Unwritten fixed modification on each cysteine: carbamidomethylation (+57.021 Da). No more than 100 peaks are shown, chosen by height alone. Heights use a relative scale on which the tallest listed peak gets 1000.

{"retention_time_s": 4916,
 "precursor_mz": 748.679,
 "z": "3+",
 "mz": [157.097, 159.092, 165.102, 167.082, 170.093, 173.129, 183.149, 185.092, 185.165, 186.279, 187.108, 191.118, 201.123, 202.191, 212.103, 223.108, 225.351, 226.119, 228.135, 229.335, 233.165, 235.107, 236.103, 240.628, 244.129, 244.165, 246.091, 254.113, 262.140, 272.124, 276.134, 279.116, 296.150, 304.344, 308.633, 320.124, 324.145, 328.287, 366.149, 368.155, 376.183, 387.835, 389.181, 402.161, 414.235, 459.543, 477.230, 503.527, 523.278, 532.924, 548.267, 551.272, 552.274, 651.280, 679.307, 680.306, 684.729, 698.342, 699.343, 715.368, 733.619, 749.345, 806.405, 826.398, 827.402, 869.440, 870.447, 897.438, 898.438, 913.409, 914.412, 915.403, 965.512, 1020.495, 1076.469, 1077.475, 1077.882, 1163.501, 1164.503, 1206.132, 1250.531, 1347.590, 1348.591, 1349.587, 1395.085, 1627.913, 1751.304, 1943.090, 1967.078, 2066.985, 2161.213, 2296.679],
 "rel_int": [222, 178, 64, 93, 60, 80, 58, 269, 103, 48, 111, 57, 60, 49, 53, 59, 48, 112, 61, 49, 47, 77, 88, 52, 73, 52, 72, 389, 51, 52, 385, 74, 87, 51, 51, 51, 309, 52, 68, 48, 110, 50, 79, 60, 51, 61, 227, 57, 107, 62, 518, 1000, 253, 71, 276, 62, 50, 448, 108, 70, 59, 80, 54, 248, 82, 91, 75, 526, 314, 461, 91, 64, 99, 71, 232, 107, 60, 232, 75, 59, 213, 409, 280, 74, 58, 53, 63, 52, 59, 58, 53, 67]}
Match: HWGGIFQAPSSYSFMATNDK
Estimated confidence: 99%
Alternative assignments: none in contention
Modifications: none; Intensity explained: 74%
Fragment ions: 262.14 [y2]; 376.18 [y3]; 477.23 [y4]; 548.27 [y5]; 679.31 [y6]; 913.41 [y8]; 1076.47 [y9]; 1163.50 [y10]; 1250.53 [y11]; 1347.59 [y12]; 324.15 [b2]; 551.27 [b5]; 698.34 [b6]; 826.40 [b7]; 897.44 [b8]; 244.13 [y2-H2O]; 296.15 [a2]; 523.28 [a5]; 869.44 [a8]; 157.10 [internal-PS-CO]; 167.08 [internal-PS-H2O]; 185.09 [internal-PS]; 228.14 [internal-GGI]; 235.11 [internal-SF]; 254.11 [internal-PSS-H2O]; 272.12 [internal-PSS]; 276.13 [internal-FQ]; 279.12 [internal-FM]; 366.15 [internal-SFM]; 402.16 [internal-ATND]; 159.09 [imm. W]; 552.27 [b5 isotope]; 680.31 [y6 isotope]; 699.34 [b6 isotope]; 827.40 [b7 isotope]; 870.45 [a8 isotope]; 898.44 [b8 isotope]; 914.41 [y8 isotope]; 1077.48 [y9 isotope]; 1164.50 [y10 isotope]; 1348.59 [y12 isotope]; 1349.59 [y12 2nd isotope]

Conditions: The digestion used trypsin. MS used: Q Exactive.